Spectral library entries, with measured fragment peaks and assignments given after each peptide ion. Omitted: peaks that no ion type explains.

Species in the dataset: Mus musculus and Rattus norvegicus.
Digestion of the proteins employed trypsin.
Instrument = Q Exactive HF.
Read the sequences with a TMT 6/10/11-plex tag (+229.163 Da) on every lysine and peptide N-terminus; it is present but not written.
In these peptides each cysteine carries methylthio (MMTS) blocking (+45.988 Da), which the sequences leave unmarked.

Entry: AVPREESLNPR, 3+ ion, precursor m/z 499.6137
m/z 112.09 (11.8) = imm(R-NH3);
m/z 158.09 (12.4) = y1-NH3;
m/z 175.12 (27.1) = y1;
m/z 230.17 (100.0) = cleaved tag;
m/z 255.14 (18.8) = y2-NH3;
m/z 272.17 (11.3) = y2;
m/z 273.21 (16.9) = a1;
m/z 301.20 (33.9) = b1;
m/z 369.19 (4.0) = y3-NH3;
m/z 372.28 (10.3) = a2;
m/z 386.21 (3.3) = y3;
m/z 400.27 (28.5) = b2;
m/z 456.26 (3.8) = b6 2+;
m/z 493.94 (7.7) = parent-NH3 3+;
m/z 556.31 (4.2) = b8 2+;
m/z 586.33 (11.6) = y5;
m/z 613.33 (12.3) = b9 2+;
m/z 613.84 (14.4) = b9 2+ M+1;
m/z 636.40 (8.8) = b4-NH3;
m/z 715.37 (6.6) = y6;
m/z 765.44 (8.9) = b5-NH3;
m/z 844.41 (9.2) = y7
Estimated confidence: 0.99

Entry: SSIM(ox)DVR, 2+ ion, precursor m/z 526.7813
m/z 112.09 (2.7) = imm(R-NH3);
m/z 158.09 (9.8) = y1-NH3;
m/z 175.12 (29.5) = y1;
m/z 230.17 (26.4) = cleaved tag;
m/z 257.16 (8.7) = y2-NH3;
m/z 274.19 (100.0) = y2;
m/z 289.21 (4.1) = a1;
m/z 317.20 (9.2) = b1;
m/z 376.24 (6.2) = a2;
m/z 386.22 (1.6) = b2-H2O;
m/z 404.23 (13.3) = b2;
m/z 489.32 (15.3) = a3;
m/z 494.78 (61.3) = parent-CH4SO 2+;
m/z 517.32 (6.0) = b3;
m/z 600.35 (1.5) = b4-CH4SO;
m/z 664.35 (1.3) = b4;
m/z 715.38 (56.7) = b5-CH4SO;
m/z 779.38 (18.6) = b5
Estimated confidence: 0.99

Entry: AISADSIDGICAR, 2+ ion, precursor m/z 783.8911
m/z 112.09 (6.9) = imm(R-NH3);
m/z 143.12 (9.3) = int. GI-CO;
m/z 158.09 (19.6) = y1-NH3;
m/z 159.07 (3.1) = int. SA;
m/z 171.11 (8.1) = int. GI;
m/z 173.13 (9.5) = int. IS-CO;
m/z 175.12 (36.3) = y1;
m/z 193.04 (4.0) = int. CA-CO;
m/z 201.12 (3.5) = int. IS;
m/z 221.04 (3.5) = int. CA;
m/z 229.12 (3.2) = int. ID;
m/z 229.13 (6.6) = y2-NH3;
m/z 230.17 (100.0) = cleaved tag;
m/z 246.15 (3.6) = y2;
m/z 273.21 (27.4) = a1;
m/z 274.10 (3.6) = int. SAD;
m/z 286.14 (2.8) = int. IDG;
m/z 301.21 (52.1) = b1;
m/z 378.12 (9.7) = y3-NH3;
m/z 386.29 (8.9) = a2;
m/z 414.29 (24.9) = b2;
m/z 501.32 (16.9) = b3;
m/z 565.26 (72.1) = y5;
m/z 572.35 (4.7) = b4;
m/z 687.38 (37.4) = b5;
m/z 756.40 (3.2) = b6-H2O;
m/z 774.41 (13.7) = b6;
m/z 774.88 (7.9) = parent-H2O 2+;
m/z 880.40 (27.9) = y8;
m/z 1002.53 (42.1) = b8;
m/z 1059.55 (17.0) = b9;
m/z 1153.49 (22.2) = y11;
m/z 1172.62 (8.8) = b10;
m/z 1266.56 (11.6) = y12
Estimated confidence: 0.99

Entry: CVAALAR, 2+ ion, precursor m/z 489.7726
m/z 112.09 (8.2) = imm(R-NH3);
m/z 158.09 (18.8) = y1-NH3;
m/z 175.12 (51.8) = y1;
m/z 229.13 (13.7) = y2-NH3;
m/z 230.17 (100.0) = cleaved tag;
m/z 242.15 (3.9) = int. VAA;
m/z 342.21 (4.0) = y3-NH3;
m/z 351.17 (4.7) = a1;
m/z 379.17 (22.6) = b1;
m/z 450.24 (10.1) = a2;
m/z 478.23 (25.9) = b2;
m/z 501.31 (4.2) = y5;
m/z 521.27 (4.6) = a3;
m/z 549.27 (27.7) = b3;
m/z 592.31 (3.7) = a4;
m/z 600.38 (4.5) = y6;
m/z 620.31 (37.0) = b4;
m/z 733.39 (22.8) = b5;
m/z 804.42 (3.2) = b6
Estimated confidence: 0.99